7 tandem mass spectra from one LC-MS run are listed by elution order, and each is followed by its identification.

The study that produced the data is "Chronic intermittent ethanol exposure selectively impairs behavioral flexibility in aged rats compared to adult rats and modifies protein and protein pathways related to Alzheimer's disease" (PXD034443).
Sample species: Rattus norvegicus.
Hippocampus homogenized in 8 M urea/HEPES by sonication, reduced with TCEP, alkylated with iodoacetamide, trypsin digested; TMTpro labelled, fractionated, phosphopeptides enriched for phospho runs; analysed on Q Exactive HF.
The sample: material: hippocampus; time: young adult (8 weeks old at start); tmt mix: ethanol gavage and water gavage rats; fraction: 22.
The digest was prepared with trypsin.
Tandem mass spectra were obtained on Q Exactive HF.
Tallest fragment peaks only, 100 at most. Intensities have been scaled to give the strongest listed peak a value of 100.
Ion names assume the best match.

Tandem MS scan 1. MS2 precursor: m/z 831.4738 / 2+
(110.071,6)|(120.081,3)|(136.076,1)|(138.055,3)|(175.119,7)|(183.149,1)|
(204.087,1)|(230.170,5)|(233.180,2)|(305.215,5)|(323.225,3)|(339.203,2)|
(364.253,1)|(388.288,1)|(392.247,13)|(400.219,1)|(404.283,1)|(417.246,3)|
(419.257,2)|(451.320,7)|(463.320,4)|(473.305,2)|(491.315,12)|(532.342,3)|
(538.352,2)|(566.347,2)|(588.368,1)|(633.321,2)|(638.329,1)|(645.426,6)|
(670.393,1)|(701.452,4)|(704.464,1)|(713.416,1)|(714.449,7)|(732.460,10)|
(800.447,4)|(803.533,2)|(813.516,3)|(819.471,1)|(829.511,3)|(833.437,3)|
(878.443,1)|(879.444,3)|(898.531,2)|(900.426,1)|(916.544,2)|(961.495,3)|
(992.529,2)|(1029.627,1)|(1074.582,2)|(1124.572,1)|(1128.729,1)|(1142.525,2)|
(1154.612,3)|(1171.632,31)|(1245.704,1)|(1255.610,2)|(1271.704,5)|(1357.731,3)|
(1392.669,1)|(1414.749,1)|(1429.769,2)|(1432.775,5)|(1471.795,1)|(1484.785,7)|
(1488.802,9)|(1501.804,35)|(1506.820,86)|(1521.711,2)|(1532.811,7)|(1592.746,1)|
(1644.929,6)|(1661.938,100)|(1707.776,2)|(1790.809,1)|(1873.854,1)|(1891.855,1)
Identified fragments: 175.119: y1 +R; 417.246: y3 +LE; 633.321: y5 +SE; 833.437: y7 +SL; 961.495: y8 +Q; 1074.582: y9 +I; 1171.632: y10 +P; 392.247: b1 +[+304.2071]-S; 491.315: b2 +V; 588.368: b3 +P; 701.452: b4 +I; 829.511: b5 +Q; 916.544: b6 +S; 1029.627: b7 +L; 1245.704: b9 +SE; 400.219: y3-NH3; 1154.612: y10-NH3; 473.305: b2-H2O; 898.531: b6-H2O; 364.253: a1; 463.320: a2; 1661.938: precursor; 339.203: int. PIQ; 305.215: whole tag
Call: [+304.2071]-SVPIQSLSELER
Reliability: 0.99
Modified residues: a TMTpro tag on the N-terminus
Error: +0.6 ppm

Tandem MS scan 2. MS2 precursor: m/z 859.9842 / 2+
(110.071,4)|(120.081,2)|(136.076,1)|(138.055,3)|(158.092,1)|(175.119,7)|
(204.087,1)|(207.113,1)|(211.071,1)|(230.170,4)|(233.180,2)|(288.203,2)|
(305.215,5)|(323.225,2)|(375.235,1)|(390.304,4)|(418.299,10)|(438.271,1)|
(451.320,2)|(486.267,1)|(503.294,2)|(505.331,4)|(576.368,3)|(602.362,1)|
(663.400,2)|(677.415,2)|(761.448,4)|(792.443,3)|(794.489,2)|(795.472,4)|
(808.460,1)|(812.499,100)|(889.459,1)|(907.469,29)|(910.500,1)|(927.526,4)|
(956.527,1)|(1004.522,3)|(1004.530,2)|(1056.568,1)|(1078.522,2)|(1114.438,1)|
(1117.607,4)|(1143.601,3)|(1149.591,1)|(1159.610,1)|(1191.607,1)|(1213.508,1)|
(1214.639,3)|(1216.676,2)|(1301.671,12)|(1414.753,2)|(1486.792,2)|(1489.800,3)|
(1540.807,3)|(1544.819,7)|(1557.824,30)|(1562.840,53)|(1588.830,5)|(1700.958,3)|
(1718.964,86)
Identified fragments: 175.119: y1 +R; 288.203: y2 +L; 375.235: y3 +S; 503.294: y4 +Q; 602.362: y5 +V; 812.499: y7 +PL; 927.526: y8 +D; 1056.568: y9 +E; 1143.601: y10 +S; 1214.639: y11 +A; 1301.671: y12 +S; 418.299: b1 +[+304.2071]-L; 505.331: b2 +S; 576.368: b3 +A; 663.400: b4 +S; 792.443: b5 +E; 907.469: b6 +D; 1004.522: b7 +P; 1117.607: b8 +L; 1216.676: b9 +V; 158.092: y1-NH3; 486.267: y4-NH3; 794.489: y7-H2O; 795.472: y7-NH3; 910.500: y8-NH3; 889.459: b6-H2O; 390.304: a1; 1718.964: precursor; 438.271: int. PLVQ; 305.215: whole tag
Call: [+304.2071]-LSASEDPLVQSLR
Reliability: 0.99
Modified residues: a TMTpro tag on the N-terminus
Error: +0.2 ppm

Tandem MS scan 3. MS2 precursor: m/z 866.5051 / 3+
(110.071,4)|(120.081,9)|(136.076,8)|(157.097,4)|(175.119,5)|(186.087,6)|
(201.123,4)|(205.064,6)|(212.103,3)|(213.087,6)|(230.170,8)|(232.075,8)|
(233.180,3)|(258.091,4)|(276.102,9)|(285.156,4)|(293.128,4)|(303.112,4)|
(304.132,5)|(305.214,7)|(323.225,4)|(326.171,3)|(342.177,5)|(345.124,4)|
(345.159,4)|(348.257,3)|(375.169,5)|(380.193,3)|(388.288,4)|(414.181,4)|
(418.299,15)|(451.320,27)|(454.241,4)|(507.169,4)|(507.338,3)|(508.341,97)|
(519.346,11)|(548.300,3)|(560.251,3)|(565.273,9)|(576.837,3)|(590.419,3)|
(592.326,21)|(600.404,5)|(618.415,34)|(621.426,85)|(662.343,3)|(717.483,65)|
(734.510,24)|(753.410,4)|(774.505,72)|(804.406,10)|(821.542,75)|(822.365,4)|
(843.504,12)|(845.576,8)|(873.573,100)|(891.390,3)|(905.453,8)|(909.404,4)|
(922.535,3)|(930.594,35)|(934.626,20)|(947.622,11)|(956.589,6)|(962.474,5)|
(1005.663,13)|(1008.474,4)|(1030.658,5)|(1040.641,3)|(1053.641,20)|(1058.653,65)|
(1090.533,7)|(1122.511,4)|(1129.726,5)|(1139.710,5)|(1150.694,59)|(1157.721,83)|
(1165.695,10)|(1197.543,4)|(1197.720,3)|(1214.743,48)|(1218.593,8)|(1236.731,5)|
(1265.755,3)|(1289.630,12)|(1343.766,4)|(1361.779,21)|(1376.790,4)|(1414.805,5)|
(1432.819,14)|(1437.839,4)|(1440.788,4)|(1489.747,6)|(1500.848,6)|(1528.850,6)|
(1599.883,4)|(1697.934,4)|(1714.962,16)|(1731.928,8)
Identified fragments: 451.320: y1 +K[+304.2071]; 508.341: y2 +G; 621.426: y3 +L; 734.510: y4 +I; 821.542: y5 +S; 934.626: y6 +I; 1005.663: y7 +A; 1165.695: y8 +C[+57.0215]; 1236.731: y9 +A; 1440.788: y11 +GM[+15.9949]; 418.299: b1 +[+304.2071]-I; 519.346: b2 +T; 618.415: b3 +V; 717.483: b4 +V; 774.505: b5 +G; 873.573: b6 +V; 930.594: b7 +G; 1058.653: b8 +Q; 1157.721: b9 +V; 1214.743: b10 +G; 1361.779: b11 +M[+15.9949]; 1432.819: b12 +A; 1376.790: y11-CH4SO; 600.404: b3-H2O; 1040.641: b8-H2O; 1139.710: b9-H2O; 1197.720: b10-NH3; 1343.766: b11-H2O; 1414.805: b12-H2O; 1528.850: b13-CH4SO; 1599.883: b14-CH4SO; 590.419: a3; 845.576: a6; 1030.658: a8; 1129.726: a9; 157.097: int. VG; 186.087: int. GQ; 201.123: int. TV; 205.064: int. GM[+15.9949]; 232.075: int. AC[+57.0215]; 276.102: int. GM[+15.9949]A; 285.156: int. VGQ; 303.112: int. AC[+57.0215]A; 304.132: int. VGM[+15.9949]; 342.177: int. GVGQ; 345.159: int. C[+57.0215]AI; 375.169: int. VGM[+15.9949]A; 305.214: whole tag
Call: [+304.2071]-ITVVGVGQVGM[+15.9949]AC[+57.0215]AISILGK[+304.2071]
Reliability: 0.99
Modified residues: a TMTpro tag on the N-terminus, oxidation on M11, carbamidomethylation on C13 and a TMTpro tag on K20
Error: -0.3 ppm

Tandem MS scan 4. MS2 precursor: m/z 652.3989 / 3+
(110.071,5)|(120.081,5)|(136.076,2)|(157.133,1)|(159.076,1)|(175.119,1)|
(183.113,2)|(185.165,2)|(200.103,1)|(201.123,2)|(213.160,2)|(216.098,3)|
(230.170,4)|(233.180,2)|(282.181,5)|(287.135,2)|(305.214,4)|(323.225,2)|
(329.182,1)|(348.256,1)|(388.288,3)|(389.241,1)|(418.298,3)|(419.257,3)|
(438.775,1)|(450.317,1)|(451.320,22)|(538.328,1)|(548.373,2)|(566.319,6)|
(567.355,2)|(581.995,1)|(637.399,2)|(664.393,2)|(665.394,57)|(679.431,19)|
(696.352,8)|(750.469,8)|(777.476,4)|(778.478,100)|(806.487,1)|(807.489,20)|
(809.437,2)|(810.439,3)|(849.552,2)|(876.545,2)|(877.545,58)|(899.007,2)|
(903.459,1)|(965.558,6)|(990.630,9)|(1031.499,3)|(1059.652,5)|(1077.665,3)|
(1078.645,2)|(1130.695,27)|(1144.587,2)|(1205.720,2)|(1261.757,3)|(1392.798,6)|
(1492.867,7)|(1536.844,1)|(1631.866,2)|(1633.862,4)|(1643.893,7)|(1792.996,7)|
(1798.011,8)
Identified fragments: 451.320: y1 +K[+304.2071]; 679.431: y3 +LD; 750.469: y4 +A; 807.489: y5 +G; 965.558: y7 +SA; 1078.645: y8 +L; 419.257: b1 +[+304.2071]-N; 665.394: b3 +FV; 778.478: b4 +L; 877.545: b5 +V; 990.630: b6 +L; 1077.665: b7 +S; 1205.720: b9 +AG; 1059.652: b7-H2O; 1130.695: b8-H2O; 538.328: a2; 637.399: a3; 849.552: a5; 159.076: int. SA; 183.113: int. LS-H2O; 185.165: int. VL-CO; 200.103: int. AGA; 201.123: int. LS; 213.160: int. VL; 216.098: int. SAG; 287.135: int. SAGA; 329.182: int. LSAG; 120.081: Imm-F; 305.214: whole tag
Call: [+304.2071]-NFVLVLSAGALDK[+304.2071]
Reliability: 0.99
Modified residues: a TMTpro tag on the N-terminus and a TMTpro tag on K13
Error: +0.0 ppm

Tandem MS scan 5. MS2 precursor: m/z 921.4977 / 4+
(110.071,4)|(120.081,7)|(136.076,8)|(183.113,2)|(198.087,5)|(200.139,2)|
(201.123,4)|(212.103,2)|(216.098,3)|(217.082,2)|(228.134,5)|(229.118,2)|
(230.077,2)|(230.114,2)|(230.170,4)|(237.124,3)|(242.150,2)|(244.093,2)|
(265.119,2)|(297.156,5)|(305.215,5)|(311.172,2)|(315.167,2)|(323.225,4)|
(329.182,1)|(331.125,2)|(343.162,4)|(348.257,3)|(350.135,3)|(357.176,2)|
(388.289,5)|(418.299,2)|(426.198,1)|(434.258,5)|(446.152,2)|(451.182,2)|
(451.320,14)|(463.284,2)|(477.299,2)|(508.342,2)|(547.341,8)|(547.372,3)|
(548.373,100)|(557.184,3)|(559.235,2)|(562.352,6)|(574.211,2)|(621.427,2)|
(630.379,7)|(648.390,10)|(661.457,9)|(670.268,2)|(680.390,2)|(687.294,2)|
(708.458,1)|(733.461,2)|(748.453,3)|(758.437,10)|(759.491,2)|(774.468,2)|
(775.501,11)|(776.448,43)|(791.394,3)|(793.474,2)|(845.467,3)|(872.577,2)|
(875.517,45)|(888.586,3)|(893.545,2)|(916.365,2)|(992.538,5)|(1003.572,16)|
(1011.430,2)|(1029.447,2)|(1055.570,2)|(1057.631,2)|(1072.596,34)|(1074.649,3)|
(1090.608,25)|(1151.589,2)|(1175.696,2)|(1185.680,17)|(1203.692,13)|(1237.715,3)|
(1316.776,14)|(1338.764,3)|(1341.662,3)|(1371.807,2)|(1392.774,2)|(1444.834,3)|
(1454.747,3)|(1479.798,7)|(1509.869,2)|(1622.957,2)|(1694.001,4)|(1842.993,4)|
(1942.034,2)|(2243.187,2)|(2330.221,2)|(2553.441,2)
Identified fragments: 451.320: y1 +K[+304.2071]; 548.373: y2 +P; 661.457: y3 +L; 775.501: y4 +N; 888.586: y5 +L; 1074.649: y7 +AD; 1237.715: y8 +Y; 1338.764: y9 +T; 434.258: b1 +[+304.2071]-E; 547.341: b2 +I; 648.390: b3 +T; 776.448: b4 +Q; 875.517: b5 +V; 1003.572: b6 +Q; 1090.608: b7 +S; 1203.692: b8 +L; 1316.776: b9 +I; 1444.834: b10 +Q; 1057.631: y7-NH3; 630.379: b3-H2O; 758.437: b4-H2O; 1072.596: b7-H2O; 1185.680: b8-H2O; 748.453: a4; 1175.696: a8; 183.113: int. SL-H2O; 198.087: int. QS-H2O; 200.139: int. QV-CO; 201.123: int. SL; 212.103: int. TQ-H2O; 216.098: int. QS; 217.082: int. DT; 228.134: int. QV; 229.118: int. DI; 230.077: int. ND; 230.114: int. TQ; 237.124: int. TY-CO; 242.150: int. IQ; 244.093: int. QD; 265.119: int. TY; 297.156: int. VQS-H2O; 311.172: int. TQV-H2O; 315.167: int. VQS; 329.182: int. TQV; 331.125: int. DTN; 343.162: int. NDI; 350.135: int. YAD; 357.176: int. IQD; 446.152: int. DTND; 451.182: int. TYAD; 136.076: Imm-Y; 305.215: whole tag
Call: [+304.2071]-EITQVQSLIQDTNDINDITYADLNLPK[+304.2071]
Reliability: 0.99
Modified residues: a TMTpro tag on the N-terminus and a TMTpro tag on K27
Error: +0.5 ppm

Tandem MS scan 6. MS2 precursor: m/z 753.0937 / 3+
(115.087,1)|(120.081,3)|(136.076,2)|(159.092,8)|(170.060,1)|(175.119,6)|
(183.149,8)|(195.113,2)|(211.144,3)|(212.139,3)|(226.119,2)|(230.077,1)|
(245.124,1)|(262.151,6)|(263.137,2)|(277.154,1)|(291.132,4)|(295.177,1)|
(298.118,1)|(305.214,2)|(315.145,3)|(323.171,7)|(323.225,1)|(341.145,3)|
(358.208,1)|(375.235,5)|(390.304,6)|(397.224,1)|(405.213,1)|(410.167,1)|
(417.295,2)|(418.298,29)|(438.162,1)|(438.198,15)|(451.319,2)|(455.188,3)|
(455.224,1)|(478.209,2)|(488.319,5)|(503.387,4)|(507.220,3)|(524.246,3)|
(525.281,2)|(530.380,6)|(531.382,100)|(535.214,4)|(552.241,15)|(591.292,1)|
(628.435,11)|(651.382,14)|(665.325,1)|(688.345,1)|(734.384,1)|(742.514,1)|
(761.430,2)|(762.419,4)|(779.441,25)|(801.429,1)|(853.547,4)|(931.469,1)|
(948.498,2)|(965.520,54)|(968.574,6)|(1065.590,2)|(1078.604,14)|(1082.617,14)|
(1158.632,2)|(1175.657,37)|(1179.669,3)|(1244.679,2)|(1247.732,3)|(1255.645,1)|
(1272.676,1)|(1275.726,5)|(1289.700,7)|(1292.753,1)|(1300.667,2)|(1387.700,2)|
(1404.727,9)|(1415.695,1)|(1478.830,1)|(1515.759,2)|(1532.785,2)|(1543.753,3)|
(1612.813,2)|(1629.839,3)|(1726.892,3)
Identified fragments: 175.119: y1 +R; 262.151: y2 +S; 375.235: y3 +L; 488.319: y4 +L; 651.382: y5 +Y; 779.441: y6 +Q; 965.520: y7 +W; 1078.604: y8 +L; 1175.657: y9 +P; 1289.700: y10 +N; 1404.727: y11 +D; 1532.785: y12 +Q; 1629.839: y13 +P; 1726.892: y14 +P; 418.298: b1 +[+304.2071]-L; 531.382: b2 +L; 628.435: b3 +P; 853.547: b5 +PQ; 968.574: b6 +D; 1082.617: b7 +N; 1179.669: b8 +P; 1292.753: b9 +L; 1478.830: b10 +W; 245.124: y2-NH3; 358.208: y3-NH3; 761.430: y6-H2O; 762.419: y6-NH3; 948.498: y7-NH3; 1158.632: y9-NH3; 1272.676: y10-NH3; 1387.700: y11-NH3; 1515.759: y12-NH3; 1612.813: y13-NH3; 1065.590: b7-NH3; 1275.726: b9-NH3; 390.304: a1; 503.387: a2; 183.149: int. LP-CO; 195.113: int. PP; 211.144: int. LP; 226.119: int. PQ; 230.077: int. DN; 277.154: int. YL; 315.145: int. WQ; 323.171: int. PPQ; 341.145: int. PQD; 397.224: int. PLW; 405.213: int. QYL; 438.198: int. PPQD; 455.188: int. PQDN; 478.209: int. WQY; 525.281: int. PLWQ; 552.241: int. PPQDN; 591.292: int. LWQY; 665.325: int. PQDNPL; 688.345: int. PLWQY; 801.429: int. PLWQYL; 136.076: Imm-Y; 159.092: Imm-W; 305.214: whole tag
Call: [+304.2071]-LLPPQDNPLWQYLLSR
Reliability: 0.99
Modified residues: a TMTpro tag on the N-terminus
Error: +0.1 ppm

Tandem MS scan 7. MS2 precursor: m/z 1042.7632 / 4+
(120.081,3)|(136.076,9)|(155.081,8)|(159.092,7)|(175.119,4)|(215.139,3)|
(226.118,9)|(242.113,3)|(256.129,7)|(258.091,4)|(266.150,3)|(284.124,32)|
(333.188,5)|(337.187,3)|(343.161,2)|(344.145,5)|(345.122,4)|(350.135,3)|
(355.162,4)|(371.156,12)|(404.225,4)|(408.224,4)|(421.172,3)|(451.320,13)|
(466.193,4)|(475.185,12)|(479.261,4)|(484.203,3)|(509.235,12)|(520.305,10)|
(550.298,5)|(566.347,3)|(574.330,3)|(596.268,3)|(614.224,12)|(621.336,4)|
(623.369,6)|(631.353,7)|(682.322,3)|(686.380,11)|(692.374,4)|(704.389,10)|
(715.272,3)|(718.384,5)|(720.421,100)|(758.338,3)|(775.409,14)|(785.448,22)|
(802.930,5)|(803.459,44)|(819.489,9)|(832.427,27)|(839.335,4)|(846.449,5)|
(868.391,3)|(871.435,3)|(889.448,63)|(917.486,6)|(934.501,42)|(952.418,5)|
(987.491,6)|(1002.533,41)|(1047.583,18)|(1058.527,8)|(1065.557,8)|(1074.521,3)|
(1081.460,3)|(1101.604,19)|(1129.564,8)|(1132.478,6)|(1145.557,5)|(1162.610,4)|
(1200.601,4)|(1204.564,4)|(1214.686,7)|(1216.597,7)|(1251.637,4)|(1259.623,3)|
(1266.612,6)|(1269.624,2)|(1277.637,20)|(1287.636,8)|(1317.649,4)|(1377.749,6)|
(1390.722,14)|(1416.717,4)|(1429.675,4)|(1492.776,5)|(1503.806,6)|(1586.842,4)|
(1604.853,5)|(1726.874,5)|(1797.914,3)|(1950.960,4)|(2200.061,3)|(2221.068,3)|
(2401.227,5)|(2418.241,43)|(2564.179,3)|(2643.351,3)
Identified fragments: 451.320: y1 +K[+304.2071]; 566.347: y2 +D; 623.369: y3 +G; 720.421: y4 +P; 819.489: y5 +V; 1065.557: y7 +MD; 1251.637: y8 +W; 1950.960: y15; 2564.179: y21; 520.305: b2 +[+304.2071]-TN; 704.389: b4 +PS; 803.459: b5 +V; 934.501: b6 +M; 1047.583: b7 +I; 1162.610: b8 +D; 1277.637: b9 +D; 1390.722: b10 +L; 1503.806: b11 +L; 1604.853: b12 +T; 686.380: b4-H2O; 785.448: b5-H2O; 1259.623: b9-H2O; 1586.842: b12-H2O; 2200.061: b18-H2O; 155.081: int. PG; 215.139: int. LT; 226.118: int. PGA; 242.113: int. SPG; 258.091: int. PC[+57.0215]; 344.145: int. IDD; 345.122: int. PC[+57.0215]S; 475.185: int. MIDD; 614.224: int. PC[+57.0215]SPGD; 159.092: Imm-W
Call: [+304.2071]-TNPSVMIDDLLTPC[+57.0215]SPGDPGAIEMTWMDVPGDK[+304.2071]
Reliability: 0.99
Modified residues: a TMTpro tag on the N-terminus, carbamidomethylation on C14 and a TMTpro tag on K33
Error: +1.6 ppm